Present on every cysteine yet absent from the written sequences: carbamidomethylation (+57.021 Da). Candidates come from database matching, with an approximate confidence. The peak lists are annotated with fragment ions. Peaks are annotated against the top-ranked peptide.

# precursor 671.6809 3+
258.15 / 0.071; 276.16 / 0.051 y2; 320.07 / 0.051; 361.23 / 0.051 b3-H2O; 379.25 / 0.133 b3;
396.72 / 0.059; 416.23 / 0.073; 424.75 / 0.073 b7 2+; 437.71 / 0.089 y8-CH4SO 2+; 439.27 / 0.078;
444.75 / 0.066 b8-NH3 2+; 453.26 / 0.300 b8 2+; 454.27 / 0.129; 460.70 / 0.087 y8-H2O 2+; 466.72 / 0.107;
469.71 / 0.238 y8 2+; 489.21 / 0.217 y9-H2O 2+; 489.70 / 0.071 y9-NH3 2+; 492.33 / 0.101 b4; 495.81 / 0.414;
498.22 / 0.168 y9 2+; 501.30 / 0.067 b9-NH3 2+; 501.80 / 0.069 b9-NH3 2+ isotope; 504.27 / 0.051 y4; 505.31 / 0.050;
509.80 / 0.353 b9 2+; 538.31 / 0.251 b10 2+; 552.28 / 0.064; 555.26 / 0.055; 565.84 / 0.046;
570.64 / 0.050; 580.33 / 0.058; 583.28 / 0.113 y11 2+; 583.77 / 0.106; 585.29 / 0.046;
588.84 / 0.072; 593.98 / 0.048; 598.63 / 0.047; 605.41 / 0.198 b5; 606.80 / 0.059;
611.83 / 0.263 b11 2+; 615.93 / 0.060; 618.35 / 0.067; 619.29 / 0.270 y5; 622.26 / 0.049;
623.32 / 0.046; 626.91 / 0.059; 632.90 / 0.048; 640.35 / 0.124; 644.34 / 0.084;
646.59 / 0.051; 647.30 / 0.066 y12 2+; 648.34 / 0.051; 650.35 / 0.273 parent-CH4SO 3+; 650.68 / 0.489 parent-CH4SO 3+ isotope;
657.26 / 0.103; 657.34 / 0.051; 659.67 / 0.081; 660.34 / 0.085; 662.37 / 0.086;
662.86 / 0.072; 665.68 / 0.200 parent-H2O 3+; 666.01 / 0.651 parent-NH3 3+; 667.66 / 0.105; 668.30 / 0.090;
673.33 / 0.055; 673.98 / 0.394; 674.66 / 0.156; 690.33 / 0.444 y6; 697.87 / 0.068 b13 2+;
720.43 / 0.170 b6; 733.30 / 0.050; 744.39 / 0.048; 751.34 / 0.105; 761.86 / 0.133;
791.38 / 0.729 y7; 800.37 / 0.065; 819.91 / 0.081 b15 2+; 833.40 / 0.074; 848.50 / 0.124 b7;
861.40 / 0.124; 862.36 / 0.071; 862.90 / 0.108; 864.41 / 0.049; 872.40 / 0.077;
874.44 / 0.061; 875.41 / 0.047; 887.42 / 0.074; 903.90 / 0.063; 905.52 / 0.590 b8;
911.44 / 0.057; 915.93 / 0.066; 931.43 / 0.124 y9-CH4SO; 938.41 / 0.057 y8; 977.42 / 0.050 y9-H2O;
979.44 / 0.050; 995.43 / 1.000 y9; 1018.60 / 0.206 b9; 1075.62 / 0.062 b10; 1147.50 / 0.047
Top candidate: KIHIIDQGLGM[+15.9949]TADEVEK
Certainty: near certain
Error: -2.0 ppm
Intensity explained: 64%
Cleavages seen: 14 of 17
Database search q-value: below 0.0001
Neutral mass: 2012.021 Da

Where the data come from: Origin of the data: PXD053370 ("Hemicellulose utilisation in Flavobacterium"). Organism: Flavobacterium sp. F52. Recorded for this sample: material: whole cells; medium: minimal A medium with glucose. The enzyme used for digestion was trypsin. The instrument used was Orbitrap Fusion.